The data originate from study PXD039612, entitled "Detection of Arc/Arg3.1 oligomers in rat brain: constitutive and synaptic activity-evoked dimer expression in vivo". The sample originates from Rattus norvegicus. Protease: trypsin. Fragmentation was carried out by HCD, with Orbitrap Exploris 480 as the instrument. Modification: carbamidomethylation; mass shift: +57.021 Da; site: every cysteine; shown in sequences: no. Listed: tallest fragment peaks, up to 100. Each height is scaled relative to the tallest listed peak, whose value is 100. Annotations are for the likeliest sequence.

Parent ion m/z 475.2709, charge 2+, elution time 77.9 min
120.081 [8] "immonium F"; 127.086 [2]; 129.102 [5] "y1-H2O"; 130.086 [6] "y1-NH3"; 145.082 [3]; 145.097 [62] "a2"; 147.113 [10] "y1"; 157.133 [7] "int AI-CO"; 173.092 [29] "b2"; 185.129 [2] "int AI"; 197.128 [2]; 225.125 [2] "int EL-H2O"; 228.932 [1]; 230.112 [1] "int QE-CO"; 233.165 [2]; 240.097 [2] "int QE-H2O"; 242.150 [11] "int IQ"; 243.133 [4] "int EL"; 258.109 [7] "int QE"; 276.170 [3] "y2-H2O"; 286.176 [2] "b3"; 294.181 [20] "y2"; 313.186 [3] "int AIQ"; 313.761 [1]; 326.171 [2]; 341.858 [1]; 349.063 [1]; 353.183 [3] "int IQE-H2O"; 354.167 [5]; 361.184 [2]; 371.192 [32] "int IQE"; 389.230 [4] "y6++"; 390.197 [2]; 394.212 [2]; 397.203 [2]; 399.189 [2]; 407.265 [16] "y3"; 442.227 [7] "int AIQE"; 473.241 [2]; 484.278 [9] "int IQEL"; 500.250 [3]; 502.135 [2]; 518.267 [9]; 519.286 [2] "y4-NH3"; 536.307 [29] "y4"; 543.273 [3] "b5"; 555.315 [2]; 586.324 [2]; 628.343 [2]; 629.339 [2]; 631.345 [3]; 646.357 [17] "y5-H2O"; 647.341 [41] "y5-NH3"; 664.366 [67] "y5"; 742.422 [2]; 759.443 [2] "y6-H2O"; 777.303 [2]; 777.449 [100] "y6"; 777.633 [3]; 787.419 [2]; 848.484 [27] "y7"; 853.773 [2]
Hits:
1) TAIQELFK 0.99
Monoisotopic mass: 948.5280 Da
Error: -0.8 ppm
Share of listed intensity explained: 89%
Backbone bonds with an ion: 7 of 7
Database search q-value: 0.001
Specificity: one end was not made by the enzyme
Order taken from the database: none